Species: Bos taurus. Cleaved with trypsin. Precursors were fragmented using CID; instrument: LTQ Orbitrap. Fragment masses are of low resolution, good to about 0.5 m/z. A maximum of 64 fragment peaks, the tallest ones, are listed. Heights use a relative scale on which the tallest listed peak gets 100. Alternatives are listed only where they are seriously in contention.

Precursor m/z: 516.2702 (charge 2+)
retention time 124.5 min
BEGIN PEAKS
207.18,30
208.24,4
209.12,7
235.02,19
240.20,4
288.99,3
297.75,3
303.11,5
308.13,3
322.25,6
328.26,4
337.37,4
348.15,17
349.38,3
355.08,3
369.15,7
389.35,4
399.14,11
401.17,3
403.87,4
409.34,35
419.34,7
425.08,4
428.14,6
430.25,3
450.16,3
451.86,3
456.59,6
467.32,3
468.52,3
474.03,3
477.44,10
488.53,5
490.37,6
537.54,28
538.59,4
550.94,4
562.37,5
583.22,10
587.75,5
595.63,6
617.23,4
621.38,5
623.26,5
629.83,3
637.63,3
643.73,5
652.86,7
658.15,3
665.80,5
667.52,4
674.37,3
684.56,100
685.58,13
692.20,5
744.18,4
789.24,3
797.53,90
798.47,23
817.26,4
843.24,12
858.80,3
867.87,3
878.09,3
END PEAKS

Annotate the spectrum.
207.18 a2+, 235.02 b2+, 322.25 y2+, 348.15 b3+, 399.14 y6++, 409.34 y3+, 477.44 b4-H2O+, 537.54 y4+, 538.59 y4+ 13C, 623.26 b5+, 684.56 y5+, 685.58 y5+ 13C, 797.53 y6+, 798.47 y6+ 13C

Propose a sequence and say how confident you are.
{"SFLFQSFR": 0.99}